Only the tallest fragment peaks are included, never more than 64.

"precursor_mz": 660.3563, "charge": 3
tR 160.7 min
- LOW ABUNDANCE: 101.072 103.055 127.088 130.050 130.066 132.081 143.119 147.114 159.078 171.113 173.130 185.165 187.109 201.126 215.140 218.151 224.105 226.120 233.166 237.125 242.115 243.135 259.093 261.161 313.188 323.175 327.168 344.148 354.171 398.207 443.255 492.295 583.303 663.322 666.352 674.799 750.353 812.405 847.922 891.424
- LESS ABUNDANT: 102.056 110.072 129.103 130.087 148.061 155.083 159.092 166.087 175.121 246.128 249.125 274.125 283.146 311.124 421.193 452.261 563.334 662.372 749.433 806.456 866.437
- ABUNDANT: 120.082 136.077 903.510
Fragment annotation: 102.06 -> imm(E); 120.08 -> imm(F); 127.09 -> int(PG-CO); 143.12 -> int(VA-CO); 155.08 -> int(PG); 171.11 -> int(VA); 175.12 -> y1; 187.11 -> int(SV); 215.14 -> int(LE-CO); 224.11 -> int(PGS-H2O); 233.17 -> int(IF-CO); 242.12 -> int(PGS); 243.14 -> int(LE); 246.13 -> a2; 261.16 -> int(IF); 274.13 -> b2; 421.19 -> b3; 443.26 -> y9-H2O^2; 452.26 -> y9^2; 492.30 -> y4; 563.33 -> y5; 663.32 -> b5; 749.43 -> y7; 750.35 -> b6; 806.46 -> y8; 903.51 -> y9
Top candidate: C[Carbamidomethyl]IFLESVAGVPGSVAGFLR (99%)
Modified residues: carbamidomethylation on C1 | Calculated monoisotopic mass: 1978.0346 Da | Precursor mass error: +6.3 ppm | Matched intensity: 53% | Organism: Candida albicans | Precursor neutral mass: 1978.047 Da | Order not shown by the fragments: C1-I2, L4-E5, V7-V10, S13-V14, G16-L18

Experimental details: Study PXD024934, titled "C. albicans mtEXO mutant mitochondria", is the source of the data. The sample was sourced from Candida albicans. Conditions of this sample: material: isolated mitochondria; extract: FASP trypsin digest. Proteins were proteolysed with trypsin. Instrument = LTQ Orbitrap Elite; fragmentation = HCD.